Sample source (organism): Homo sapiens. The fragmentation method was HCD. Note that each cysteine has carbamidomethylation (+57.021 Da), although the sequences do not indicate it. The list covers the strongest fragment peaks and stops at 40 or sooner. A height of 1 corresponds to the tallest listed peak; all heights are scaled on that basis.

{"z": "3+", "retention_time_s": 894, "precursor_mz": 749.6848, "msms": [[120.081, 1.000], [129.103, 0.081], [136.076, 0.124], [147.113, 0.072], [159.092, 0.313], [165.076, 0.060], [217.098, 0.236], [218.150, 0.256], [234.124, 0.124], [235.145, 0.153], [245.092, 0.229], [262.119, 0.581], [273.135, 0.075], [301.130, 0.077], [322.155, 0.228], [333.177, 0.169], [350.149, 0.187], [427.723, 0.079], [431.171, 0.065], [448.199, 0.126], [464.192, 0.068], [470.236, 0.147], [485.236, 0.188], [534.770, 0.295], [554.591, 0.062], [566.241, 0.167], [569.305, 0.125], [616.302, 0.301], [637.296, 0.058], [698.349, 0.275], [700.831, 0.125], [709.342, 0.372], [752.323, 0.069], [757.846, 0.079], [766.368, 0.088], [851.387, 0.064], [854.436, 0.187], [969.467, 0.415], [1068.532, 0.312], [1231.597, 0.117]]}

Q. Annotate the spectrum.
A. 147.11 is y1 +K; 218.15 is y2 +A; 333.18 is y3 +N[Deamidated]; 470.24 is y4 +H; 569.31 is y5 +V; 698.35 is y6 +E; 854.44 is y8 +GV; 427.72 is y8(2+); 969.47 is y9 +D; 485.24 is y9(2+); 1068.53 is y10 +V; 534.77 is y10(2+); 1231.60 is y11 +Y; 616.30 is y11(2+); 709.34 is y12(2+) +W; 766.37 is y13(2+) +N; 129.10 is y1-H2O; 700.83 is y12-NH3(2+); 757.85 is y13-NH3(2+); 234.12 is int. FN-CO; 262.12 is int. FN; 273.14 is int. NW-CO; 301.13 is int. NW; 322.16 is int. WY-CO; 350.15 is int. WY; 448.20 is int. FNW; 464.19 is int. NWY; 120.08 is immonium F; 136.08 is immonium Y; 159.09 is immonium W

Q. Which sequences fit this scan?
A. DPEVQFNWYVDGVEVHN[Deamidated]AK, probability 0.99

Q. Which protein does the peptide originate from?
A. Immunoglobulin heavy constant gamma 2 (IGHG2, P01859), residues 149 to 167; the same sequence is also encoded elsewhere (other genes: 1).

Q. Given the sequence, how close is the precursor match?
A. m/z (calc) = 749.6833; error = +2.0 ppm.

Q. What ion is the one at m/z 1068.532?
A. Peak at m/z 1068.532, assigned y10: the last 10 residues (VDGVEVHNAK), charge 1+.

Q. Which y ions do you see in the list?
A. y1, y2, y3, y4, y5, y6, y8, y9, y10, y11, y12 and y13.